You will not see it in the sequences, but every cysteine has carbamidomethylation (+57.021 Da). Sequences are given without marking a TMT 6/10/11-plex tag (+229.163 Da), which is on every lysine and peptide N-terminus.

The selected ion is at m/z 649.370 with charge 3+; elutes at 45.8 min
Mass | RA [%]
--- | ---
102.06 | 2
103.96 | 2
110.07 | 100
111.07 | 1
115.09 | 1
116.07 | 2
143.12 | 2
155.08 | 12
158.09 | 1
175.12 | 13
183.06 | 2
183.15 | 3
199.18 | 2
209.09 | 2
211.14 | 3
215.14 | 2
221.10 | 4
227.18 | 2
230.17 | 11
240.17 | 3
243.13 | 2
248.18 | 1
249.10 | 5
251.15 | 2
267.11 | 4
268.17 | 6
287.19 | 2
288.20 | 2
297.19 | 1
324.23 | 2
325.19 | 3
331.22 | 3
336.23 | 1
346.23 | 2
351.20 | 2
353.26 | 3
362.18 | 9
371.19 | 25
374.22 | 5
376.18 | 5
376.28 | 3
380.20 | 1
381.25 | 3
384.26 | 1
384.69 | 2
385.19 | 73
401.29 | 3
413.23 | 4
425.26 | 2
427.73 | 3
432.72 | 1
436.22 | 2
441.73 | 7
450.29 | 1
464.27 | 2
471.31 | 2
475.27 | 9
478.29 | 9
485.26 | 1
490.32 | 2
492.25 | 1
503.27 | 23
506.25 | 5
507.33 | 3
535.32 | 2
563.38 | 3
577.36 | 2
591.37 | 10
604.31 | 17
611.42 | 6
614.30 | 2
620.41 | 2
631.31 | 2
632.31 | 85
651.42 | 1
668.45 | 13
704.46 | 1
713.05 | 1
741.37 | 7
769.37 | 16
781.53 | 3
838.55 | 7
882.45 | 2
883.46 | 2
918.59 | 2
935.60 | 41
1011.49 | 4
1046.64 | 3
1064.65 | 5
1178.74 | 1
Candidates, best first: {"GSEEHLEPGLGPIIIR": "99%"}
PTMs: only the fixed ones | Chemical formula: C84[13C]4H145N22[15N]O26 | Backbone bonds with an ion: 14 of 15 | Protein match: Ankyrin repeat and SOCS box protein 10 (Asb10, Q91ZT7) | Position in protein: 34-49 | Taxon: Mus musculus | Observed mass: 1945.088 Da
Marked peaks:
102.06: imm E
110.07: imm H
155.08: int(PG)
158.09: y1-NH3
175.12: y1
183.15: int(PI-CO)
199.18: int(II-CO)
211.14: int(PI)
215.14: int(LE-CO)
227.18: int(II)
230.17: cleaved tag
243.13: int(LE)
249.10: int(EH-H2O)
251.15: int(HL)
267.11: int(EH)
268.17: int(PGL)
287.19: b1
288.20: y2
324.23: int(PII)
325.19: int(PGLG)
346.23: a2
362.18: int(EHL-H2O)
374.22: b2
376.18: b5-H2O 2+
380.20: int(EHL)
381.25: int(LGPI)
384.26: y3-NH3
385.19: b5 2+
401.29: y3
432.72: b6-H2O 2+
441.73: b6 2+
475.27: a3
485.26: b3-H2O
503.27: b3
506.25: b7 2+
535.32: int(PGLGPI)
604.31: a4
611.42: y5
614.30: b4-H2O
632.31: b4
651.42: y6-NH3
668.45: y6
741.37: a5
769.37: b5
781.53: y7
838.55: y8
882.45: b6
935.60: y9
1011.49: b7
1046.64: y10-H2O
1064.65: y10

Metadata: Sample source (organism): Mus musculus. Conditions of this sample: strain: C57BL/6 background; material: tibialis anterior muscle; health: mixed: healthy and Duchenne muscular dystrophy models; time: 16 weeks of age; multiplexed genotypes: wild type, mdx, mdx52 (3 mice each); fraction: IEF fraction 60. Protease used: trypsin. Data were collected with HCD fragmentation on Q Exactive.